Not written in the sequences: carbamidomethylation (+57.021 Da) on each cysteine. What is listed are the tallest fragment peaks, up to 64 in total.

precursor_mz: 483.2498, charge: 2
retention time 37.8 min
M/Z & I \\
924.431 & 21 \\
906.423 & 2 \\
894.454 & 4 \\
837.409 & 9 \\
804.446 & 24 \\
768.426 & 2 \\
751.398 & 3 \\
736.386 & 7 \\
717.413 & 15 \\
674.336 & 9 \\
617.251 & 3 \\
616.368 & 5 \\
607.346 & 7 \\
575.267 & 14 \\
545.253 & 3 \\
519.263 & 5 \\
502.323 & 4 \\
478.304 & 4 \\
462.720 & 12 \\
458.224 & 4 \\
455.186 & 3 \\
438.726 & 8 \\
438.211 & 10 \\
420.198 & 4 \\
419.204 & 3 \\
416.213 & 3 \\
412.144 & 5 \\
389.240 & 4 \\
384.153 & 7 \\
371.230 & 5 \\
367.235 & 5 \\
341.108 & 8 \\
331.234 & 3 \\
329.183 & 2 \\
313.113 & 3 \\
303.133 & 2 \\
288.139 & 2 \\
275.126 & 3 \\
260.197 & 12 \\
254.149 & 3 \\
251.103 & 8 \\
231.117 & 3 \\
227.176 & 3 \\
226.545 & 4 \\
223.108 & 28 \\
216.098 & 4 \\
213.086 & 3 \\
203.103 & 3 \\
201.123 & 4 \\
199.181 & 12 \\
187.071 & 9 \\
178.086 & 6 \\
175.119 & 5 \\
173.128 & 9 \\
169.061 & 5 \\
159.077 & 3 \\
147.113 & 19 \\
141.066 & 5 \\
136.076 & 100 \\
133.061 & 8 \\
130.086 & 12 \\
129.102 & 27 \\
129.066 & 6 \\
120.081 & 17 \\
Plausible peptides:
1. AGTEEFAIK: 99%
Molecular formula: C43H68N10O15
Precursor error: -1.6 ppm
Backbone bonds with an ion: 8 of 8
Protein: Diguanylate cyclase (GGDEF) domain-containing protein (Ferpe_0784, H9UBK8)
Organism: Fervidobacterium pennivorans
Measured neutral mass: 964.485 Da
Specificity: one end was not made by the enzyme
Residues whose order the peaks leave open: none
Matched peaks: immonium F at 120.08; b2 at 129.07; y1-H2O at 129.10; y1-NH3 at 130.09; y1 at 147.11; y2 at 260.20; y3 at 331.23; y8-H2O++ at 438.73; y4 at 478.30; y5 at 607.35; b6-H2O at 617.25; y6 at 736.39; y8 at 894.45

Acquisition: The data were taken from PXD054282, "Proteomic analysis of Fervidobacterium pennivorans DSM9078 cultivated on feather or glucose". Organism of origin: Fervidobacterium pennivorans DSM 9078. Sample details: strain: DSM 9078; genome: CP003260. The proteins had been digested by trypsin. Instrument: Orbitrap Exploris 480.